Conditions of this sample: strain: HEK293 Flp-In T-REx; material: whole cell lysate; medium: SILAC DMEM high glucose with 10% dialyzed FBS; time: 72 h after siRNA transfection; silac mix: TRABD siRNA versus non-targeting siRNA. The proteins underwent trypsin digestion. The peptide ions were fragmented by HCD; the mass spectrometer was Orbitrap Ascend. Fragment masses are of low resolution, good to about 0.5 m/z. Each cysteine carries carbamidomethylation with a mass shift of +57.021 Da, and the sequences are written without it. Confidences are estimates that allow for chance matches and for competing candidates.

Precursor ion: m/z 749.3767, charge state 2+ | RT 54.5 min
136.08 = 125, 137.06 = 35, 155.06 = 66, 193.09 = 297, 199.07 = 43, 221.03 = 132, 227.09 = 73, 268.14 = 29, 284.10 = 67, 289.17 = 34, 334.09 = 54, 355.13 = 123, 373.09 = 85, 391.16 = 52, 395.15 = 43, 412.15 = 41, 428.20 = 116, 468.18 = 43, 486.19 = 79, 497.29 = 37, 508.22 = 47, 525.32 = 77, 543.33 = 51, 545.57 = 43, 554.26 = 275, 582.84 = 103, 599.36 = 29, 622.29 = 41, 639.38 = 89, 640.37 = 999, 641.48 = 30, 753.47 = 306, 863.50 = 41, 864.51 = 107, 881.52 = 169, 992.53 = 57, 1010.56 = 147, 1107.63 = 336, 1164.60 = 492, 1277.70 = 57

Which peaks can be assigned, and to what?
155.06: y1 +K(+8) | 268.14: y2 +L | 428.20: y3 +C | 543.33: y4 +D | 640.37: y5 +P | 753.47: y6 +L | 881.52: y7 +Q | 1010.56: y8 +E | 1107.63: y9 +P | 554.26: y9(2+) | 1164.60: y10 +G | 582.84: y10(2+) | 1277.70: y11 +L | 639.38: y11(2+) | 221.03: b2 +GY | 334.09: b3 +L | 391.16: b4 +G | 525.32: y4-18 | 622.29: y5-18 | 863.50: y7-18 | 864.51: y7-17 | 992.53: y8-18 | 373.09: b4-18 | 599.36: b6-18 | 193.09: a2 | 136.08: imm Y | 641.48: y5 iso1

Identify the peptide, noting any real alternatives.
GYLGPEQLPDCLK(+8)
Certainty: 0.99
Alternatives: none